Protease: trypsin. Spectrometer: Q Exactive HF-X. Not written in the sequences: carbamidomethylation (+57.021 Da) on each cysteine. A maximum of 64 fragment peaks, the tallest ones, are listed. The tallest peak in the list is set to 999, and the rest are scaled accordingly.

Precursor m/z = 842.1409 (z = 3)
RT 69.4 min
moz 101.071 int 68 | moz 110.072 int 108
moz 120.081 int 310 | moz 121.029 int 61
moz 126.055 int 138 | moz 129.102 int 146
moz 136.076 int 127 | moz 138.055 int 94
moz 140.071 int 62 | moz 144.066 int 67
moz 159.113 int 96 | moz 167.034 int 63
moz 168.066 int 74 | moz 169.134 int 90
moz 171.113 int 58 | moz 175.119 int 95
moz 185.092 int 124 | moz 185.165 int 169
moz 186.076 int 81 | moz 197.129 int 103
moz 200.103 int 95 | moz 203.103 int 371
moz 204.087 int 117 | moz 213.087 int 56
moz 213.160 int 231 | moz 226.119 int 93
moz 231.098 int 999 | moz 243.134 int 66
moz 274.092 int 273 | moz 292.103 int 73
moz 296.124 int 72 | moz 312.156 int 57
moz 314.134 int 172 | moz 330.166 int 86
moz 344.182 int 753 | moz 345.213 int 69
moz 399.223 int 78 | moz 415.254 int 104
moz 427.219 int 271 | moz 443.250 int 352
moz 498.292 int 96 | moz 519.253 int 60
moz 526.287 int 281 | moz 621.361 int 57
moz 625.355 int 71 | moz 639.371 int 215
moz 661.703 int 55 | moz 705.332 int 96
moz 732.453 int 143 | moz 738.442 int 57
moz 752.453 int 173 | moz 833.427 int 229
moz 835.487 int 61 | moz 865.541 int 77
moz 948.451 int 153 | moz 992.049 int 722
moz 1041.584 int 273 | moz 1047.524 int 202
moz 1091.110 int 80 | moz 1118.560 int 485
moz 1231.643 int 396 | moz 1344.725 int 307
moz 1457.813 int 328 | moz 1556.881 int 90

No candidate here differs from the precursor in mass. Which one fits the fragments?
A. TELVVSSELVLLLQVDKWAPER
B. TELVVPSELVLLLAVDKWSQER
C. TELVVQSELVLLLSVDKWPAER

Option B: TELVVPSELVLLLAVDKWSQER.

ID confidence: confident, 99%
Peak assignments: {"y1": 175.119, "y4": 519.253, "y5": 705.332, "y6": 833.427, "y7": 948.451, "y8": 1047.524, "y9": 1118.560, "y10": 1231.643, "y11": 1344.725, "y12": 1457.813, "y13": 1556.881, "y14^2": 835.487, "y17^2": 992.049, "y18^2": 1041.584, "y19^2": 1091.110, "b2": 231.098, "b3": 344.182, "b4": 443.250, "b6": 639.371, "b2-18": 213.087, "b6-18": 621.361, "a2": 203.103, "a4": 415.254, "VP-28 internal": 169.134, "AV internal": 171.113, "PS internal": 185.092, "LV-28 internal": 185.165, "VP internal": 197.129, "LV internal": 213.160, "EL internal": 243.134, "PSE-18 internal": 296.124, "SEL-18 internal": 312.156, "PSE internal": 314.134, "SEL internal": 330.166, "LAVD internal": 399.223, "PSEL internal": 427.219, "PSELV internal": 526.287, "imm Q": 101.071}